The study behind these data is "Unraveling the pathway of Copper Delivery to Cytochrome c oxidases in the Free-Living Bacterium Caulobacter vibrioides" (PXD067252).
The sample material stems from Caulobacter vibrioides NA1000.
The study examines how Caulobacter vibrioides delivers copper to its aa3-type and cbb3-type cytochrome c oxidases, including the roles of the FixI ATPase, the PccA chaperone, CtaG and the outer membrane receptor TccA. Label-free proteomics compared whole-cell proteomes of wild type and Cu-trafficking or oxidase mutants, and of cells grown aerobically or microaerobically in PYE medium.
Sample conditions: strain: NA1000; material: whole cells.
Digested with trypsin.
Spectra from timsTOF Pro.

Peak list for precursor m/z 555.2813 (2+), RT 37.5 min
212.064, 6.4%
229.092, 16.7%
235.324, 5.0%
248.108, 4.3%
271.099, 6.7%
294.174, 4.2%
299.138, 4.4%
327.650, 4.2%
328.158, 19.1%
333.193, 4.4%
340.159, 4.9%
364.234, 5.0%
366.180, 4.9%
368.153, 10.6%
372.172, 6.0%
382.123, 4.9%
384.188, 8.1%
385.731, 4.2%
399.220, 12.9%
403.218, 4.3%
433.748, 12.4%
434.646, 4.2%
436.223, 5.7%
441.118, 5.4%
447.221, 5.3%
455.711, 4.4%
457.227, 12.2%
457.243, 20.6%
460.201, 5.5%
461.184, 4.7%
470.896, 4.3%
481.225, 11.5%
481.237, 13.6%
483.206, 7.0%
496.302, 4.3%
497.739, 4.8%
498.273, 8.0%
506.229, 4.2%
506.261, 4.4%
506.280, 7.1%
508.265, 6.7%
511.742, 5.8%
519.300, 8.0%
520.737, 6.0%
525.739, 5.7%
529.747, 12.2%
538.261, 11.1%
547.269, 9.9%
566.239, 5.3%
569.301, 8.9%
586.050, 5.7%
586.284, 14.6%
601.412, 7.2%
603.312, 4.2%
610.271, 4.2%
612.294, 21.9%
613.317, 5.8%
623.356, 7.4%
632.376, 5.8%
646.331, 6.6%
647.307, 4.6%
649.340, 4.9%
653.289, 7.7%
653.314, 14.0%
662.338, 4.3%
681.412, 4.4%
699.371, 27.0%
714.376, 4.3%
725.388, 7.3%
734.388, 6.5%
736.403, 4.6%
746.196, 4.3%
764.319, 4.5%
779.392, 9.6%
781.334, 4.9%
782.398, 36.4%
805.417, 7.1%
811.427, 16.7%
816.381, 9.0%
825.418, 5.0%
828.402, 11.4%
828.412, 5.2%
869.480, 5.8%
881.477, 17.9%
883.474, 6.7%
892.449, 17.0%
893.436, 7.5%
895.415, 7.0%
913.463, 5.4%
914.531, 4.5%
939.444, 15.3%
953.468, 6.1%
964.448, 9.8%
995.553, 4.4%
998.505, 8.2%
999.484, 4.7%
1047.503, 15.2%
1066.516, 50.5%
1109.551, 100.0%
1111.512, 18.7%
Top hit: NNVGLDLLDH
How sure: very strong
Modifications: none
Theoretical neutral mass: 1108.5513 Da
Share of listed intensity explained: 29%
Backbone bonds with an ion: 6 of 9
From protein: 4-hydroxyphenylpyruvate dioxygenase (CCNA_02616, A0A0H3CB33)
Protein positions: 155-164
Taxon: Caulobacter vibrioides
Measured neutral mass: 1108.548 Da
Cleavage: one end was not made by the enzyme
Residues the ladder does not order: D6-L7, D9-H10
Fragment assignments:
| m/z | ion |
|---|---|
| 271.099 | y2 |
| 384.188 | y3 |
| 612.294 | y5 |
| 725.388 | y6 |
| 782.398 | y7 |
| 881.477 | y8 |
| 229.092 | b2 |
| 328.158 | b3 |
| 498.273 | b5 |
| 366.180 | y3-H2O |
| 212.064 | b2-NH3 |
| 368.153 | b4-NH3 |
| 481.237 | b5-NH3 |
| 1109.551 | precursor |